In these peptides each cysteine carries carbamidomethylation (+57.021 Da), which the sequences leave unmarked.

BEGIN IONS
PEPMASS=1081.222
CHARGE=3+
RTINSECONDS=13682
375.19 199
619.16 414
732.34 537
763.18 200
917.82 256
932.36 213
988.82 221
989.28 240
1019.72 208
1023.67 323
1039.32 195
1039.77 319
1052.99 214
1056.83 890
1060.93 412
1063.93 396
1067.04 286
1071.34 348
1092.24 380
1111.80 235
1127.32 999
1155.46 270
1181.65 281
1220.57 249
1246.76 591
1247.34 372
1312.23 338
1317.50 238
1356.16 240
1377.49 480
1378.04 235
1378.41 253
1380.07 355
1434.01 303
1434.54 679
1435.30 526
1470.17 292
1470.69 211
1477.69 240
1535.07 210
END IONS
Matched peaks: 375.19 = y(3), 619.16 = y(5), 932.36 = y(8), 1019.72 = y(9), 1220.57 = y(22)^2, 989.28 = b(20)^2, 1111.80 = b(22)^2, 1155.46 = b(23)^2, 1312.23 = b(26)^2, 1377.49 = b(27)^2, 1434.54 = b(28)^2, 1470.17 = b(29)^2, 732.34 = y(6) or b(8), 1246.76 = b(25)-H2O^2 or y(23)-H2O^2
Proposed peptides:
1. QAGIGFSAAPGCNAIAVVEYVFSSLLMLAER | 60%
2. something else | 40%
Precursor neutral mass: 3240.644 Da

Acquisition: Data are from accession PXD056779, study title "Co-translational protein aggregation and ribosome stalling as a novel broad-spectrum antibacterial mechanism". Sample source (organism): Escherichia coli. Recorded for this sample: material: cells. The protein sample was treated with trypsin for digestion. Tandem mass spectra were obtained on LTQ Orbitrap Elite. MS2 resolution: low (0.5 m/z tolerance).